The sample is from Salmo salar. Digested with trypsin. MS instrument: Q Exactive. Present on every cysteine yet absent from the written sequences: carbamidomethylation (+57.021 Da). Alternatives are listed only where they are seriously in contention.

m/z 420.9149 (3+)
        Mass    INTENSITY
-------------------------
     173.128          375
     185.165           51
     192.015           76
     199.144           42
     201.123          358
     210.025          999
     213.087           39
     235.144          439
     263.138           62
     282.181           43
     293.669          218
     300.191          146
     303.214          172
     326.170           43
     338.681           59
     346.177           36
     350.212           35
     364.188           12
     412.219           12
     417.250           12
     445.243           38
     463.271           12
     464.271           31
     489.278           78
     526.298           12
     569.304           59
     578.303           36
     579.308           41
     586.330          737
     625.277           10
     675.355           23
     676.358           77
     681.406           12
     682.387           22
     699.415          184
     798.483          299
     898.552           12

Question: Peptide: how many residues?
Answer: 11 amino acid residues.

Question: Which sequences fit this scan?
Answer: YVTVVLPGEKR, 99%

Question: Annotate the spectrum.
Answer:
int VT-CO 173.128
int VV 199.144
int VT 201.123
a2 235.144
b2 263.138
int VTV-H2O 282.181
y5++ 293.669
int VTV 300.191
y2 303.214
b3-H2O 346.177
y6++ 350.212
b3 364.188
int PGEK 412.219
b4-H2O 445.243
y4 489.278
y5-NH3 569.304
y5 586.330
y6-H2O 681.406
y6-NH3 682.387
y6 699.415
y7 798.483

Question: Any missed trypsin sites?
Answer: Missed cleavage count: 1; located after K10.